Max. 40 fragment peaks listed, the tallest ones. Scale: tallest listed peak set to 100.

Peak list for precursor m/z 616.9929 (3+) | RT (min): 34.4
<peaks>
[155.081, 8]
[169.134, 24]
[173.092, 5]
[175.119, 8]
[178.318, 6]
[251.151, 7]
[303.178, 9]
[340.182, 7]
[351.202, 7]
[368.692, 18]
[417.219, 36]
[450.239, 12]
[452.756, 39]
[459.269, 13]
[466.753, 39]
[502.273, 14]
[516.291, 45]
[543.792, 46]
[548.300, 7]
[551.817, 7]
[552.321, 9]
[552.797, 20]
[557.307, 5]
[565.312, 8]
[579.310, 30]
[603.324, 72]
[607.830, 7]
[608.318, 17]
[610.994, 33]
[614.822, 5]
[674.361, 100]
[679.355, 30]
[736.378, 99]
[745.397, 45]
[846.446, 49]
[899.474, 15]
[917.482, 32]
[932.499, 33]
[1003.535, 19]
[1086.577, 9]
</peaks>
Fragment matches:
- 175.12: y1 +R
- 303.18: y3 +GA
- 459.27: y5 +GV
- 516.29: y6 +G
- 603.32: y7 +S
- 674.36: y8 +A
- 745.40: y9 +A
- 846.45: y10 +T
- 917.48: y11 +A
- 557.31: y13^2 +PV
- 251.15: b2 +HL
- 608.32: b5 +QTQ
- 679.36: b6 +A
- 340.18: b6^2
- 736.38: b7 +G
- 368.69: b7^2
- 417.22: b8^2 +P
- 932.50: b9 +V
- 466.75: b9^2
- 1003.54: b10 +A
- 502.27: b10^2
- 552.80: b11^2 +T
- 899.47: y11-H2O
- 450.24: y11-H2O^2
- 548.30: y13-H2O^2
- 1086.58: b11-H2O
- 543.79: b11-H2O^2
- 579.31: b12-H2O^2
- 610.99: prec-H2O^3
- 155.08: internal GP
- 173.09: internal AT
Best match: HLQTQAGPVATAASGGVGAR, probability 0.99
Mods: none
Formula: C77H129N27O26
Monoisotopic mass: 1847.9602 Da
Error: -1.8 ppm
Cleavages seen: 14 of 19
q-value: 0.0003
Neutral mass: 1847.957 Da

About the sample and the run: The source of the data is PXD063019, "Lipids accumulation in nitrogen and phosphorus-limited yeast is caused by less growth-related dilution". The study's record names Yarrowia lipolytica and Rhodotorula toruloides. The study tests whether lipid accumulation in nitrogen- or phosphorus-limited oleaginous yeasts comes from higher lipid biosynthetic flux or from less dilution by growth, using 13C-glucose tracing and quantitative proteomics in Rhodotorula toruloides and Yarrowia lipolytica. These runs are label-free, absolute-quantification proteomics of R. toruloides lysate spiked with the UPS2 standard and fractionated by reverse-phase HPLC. Conditions of this sample: strain: IFO0880; material: cells; method: label-free data-dependent acquisition, Orbitrap Fusion Lumos. Digestion was done with trypsin. The experiment used HCD for fragmentation.